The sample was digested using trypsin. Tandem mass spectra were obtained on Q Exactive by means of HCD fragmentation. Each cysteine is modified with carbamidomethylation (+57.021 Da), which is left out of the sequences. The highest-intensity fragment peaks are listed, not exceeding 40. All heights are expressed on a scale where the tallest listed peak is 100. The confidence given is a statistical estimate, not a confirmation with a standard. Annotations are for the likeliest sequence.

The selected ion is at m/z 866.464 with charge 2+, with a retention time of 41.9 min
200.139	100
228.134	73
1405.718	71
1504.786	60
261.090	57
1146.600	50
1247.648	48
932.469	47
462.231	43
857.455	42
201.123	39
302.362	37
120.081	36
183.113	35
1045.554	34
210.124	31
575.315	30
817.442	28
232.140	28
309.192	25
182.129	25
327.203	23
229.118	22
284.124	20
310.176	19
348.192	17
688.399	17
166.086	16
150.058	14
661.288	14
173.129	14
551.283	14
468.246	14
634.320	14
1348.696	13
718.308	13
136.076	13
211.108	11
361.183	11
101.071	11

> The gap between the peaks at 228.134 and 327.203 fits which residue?
A residue mass of 99.068, that of valine (V), matches the observed gap of 99.069.

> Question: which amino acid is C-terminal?
It is arginine (R).

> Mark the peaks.
101.07 [a1]; 200.14 [a2]; 201.12 [internal LD-CO]; 210.12 [b2-H2O]; 211.11 [b2-NH3]; 228.13 [b2]; 229.12 [internal LD]; 232.14 [y2]; 309.19 [b3-H2O]; 310.18 [b3-NH3]; 327.20 [b3]; 361.18 [y3]; 462.23 [y4]; 468.25 [b5-NH3]; 575.32 [y5]; 688.40 [y6]; 817.44 [y7]; 857.46 [parent-H2O^2]; 932.47 [y8]; 1045.55 [y9]; 1146.60 [y10]; 1247.65 [y11]; 1348.70 [y12]; 1405.72 [y13]; 1504.79 [y14]

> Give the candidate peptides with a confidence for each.
QVVGTTTLDQ(deam)IITEGR
Conf.: very high, 99%